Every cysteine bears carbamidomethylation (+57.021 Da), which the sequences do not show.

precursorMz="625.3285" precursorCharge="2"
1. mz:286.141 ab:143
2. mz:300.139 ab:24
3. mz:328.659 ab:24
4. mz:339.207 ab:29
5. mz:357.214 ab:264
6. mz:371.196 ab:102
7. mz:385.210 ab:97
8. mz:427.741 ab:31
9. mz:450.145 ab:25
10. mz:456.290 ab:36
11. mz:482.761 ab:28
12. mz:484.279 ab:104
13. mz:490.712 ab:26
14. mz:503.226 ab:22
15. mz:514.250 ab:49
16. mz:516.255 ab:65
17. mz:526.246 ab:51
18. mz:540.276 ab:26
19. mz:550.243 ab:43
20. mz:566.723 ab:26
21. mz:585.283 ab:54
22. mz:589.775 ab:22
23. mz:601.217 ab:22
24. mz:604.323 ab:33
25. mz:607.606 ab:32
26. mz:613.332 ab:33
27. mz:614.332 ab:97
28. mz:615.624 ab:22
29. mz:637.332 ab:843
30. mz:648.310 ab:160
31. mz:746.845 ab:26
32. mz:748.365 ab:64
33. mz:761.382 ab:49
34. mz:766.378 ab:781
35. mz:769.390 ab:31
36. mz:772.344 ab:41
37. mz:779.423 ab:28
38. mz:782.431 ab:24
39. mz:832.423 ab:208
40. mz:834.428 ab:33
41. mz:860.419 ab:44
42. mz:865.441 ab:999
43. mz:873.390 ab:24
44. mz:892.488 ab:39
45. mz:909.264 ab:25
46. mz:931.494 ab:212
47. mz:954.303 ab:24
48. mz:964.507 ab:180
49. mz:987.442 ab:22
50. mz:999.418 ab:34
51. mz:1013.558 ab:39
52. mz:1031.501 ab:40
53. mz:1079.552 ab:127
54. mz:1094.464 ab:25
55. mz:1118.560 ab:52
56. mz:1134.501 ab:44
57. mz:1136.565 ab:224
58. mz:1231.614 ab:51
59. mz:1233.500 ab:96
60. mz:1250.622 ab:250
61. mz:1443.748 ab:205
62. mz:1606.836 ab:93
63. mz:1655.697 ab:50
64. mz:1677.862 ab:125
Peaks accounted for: y4 = 540.276 | y5 +P = 637.332 | y6 +E = 766.378 | y7 +V = 865.441 | y8 +V = 964.507 | y8++ = 482.761 | y9 +D = 1079.552 | y10 +G = 1136.565 | b3 +IGD = 286.141 | b4 +V = 385.210 | b5 +V = 484.279 | y6-H2O = 748.365 | y10-H2O = 1118.560 | a4 = 357.214 | int GDVV = 371.196
Sequence: IGDVVEPYTTR
Confidence: 99%
Modifications: none
Monoisotopic mass: 1248.6350 Da
Precursor error: +5.9 ppm
Share of listed intensity explained: 59%
Bonds covered: 7 of 10
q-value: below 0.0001
Observed mass: 1248.642 Da
Order taken from the database: Y8-R11

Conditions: Species of origin: Phytophthora nicotianae. Recorded for this sample: material: zoospore flagella membrane fraction; time: zoospore stage; medium: V8 liquid medium, then 2% water agar for 7 days, zoospores released in water; extract: membrane-enriched (Mem-PER), SDS-PAGE gel band in-gel tryptic digest. Digest: trypsin. Instrument of acquisition: timsTOF Pro.